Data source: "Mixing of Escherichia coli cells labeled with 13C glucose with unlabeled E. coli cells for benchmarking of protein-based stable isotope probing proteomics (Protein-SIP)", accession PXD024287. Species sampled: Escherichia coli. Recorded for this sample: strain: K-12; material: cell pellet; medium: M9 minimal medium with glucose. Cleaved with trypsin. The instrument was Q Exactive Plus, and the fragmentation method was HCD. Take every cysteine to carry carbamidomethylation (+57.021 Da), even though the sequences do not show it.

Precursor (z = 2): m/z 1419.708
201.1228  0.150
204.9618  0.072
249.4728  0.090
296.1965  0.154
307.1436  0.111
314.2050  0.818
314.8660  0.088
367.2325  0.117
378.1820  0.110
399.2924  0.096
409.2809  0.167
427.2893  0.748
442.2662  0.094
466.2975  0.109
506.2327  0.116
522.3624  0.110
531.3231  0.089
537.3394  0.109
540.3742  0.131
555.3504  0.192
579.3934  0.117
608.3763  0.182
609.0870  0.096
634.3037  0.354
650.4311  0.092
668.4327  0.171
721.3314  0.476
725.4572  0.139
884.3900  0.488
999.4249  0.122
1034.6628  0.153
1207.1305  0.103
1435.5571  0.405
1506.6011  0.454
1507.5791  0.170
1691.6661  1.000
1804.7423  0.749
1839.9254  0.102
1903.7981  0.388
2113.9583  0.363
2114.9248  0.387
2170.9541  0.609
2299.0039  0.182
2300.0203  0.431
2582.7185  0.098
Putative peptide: SILILGAGPIVIGQACEFDYSGAQACK
Confidence in the match: 99%
Modifications: only the fixed ones
Molecular formula: C125H200N32O39S2
Monoisotopic mass: 2837.4092 Da
Matched intensity: 84%
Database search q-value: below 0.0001
From protein: Carbamoyl phosphate synthase large chain (carB, P63737)
Taxon: Escherichia coli
Observed mass: 2837.401 Da
Order not shown by the fragments: S1-I2, G6-A7, P9-I10, G13-Q14, C16-F18, G22-A23, C26-K27
Ion assignments:
307.1436 y2 +CK
378.1820 y3 +A
506.2327 y4 +Q
634.3037 y6 +GA
721.3314 y7 +S
884.3900 y8 +Y
999.4249 y9 +D
1435.5571 y12 +CEF
1506.6011 y13 +A
1691.6661 y15 +GQ
1804.7423 y16 +I
1903.7981 y17 +V
2113.9583 y19 +PI
2170.9541 y20 +G
2299.0039 y22 +GA
201.1228 b2 +SI
314.2050 b3 +L
427.2893 b4 +I
540.3742 b5 +L
668.4327 b7 +GA
725.4572 b8 +G
1034.6628 b11 +PIV
296.1965 b3-H2O
409.2809 b4-H2O
522.3624 b5-H2O
579.3934 b6-H2O
650.4311 b7-H2O
399.2924 a4
367.2325 internal GPIV
608.3763 internal PIVIGQ
2300.0203 y22 iso1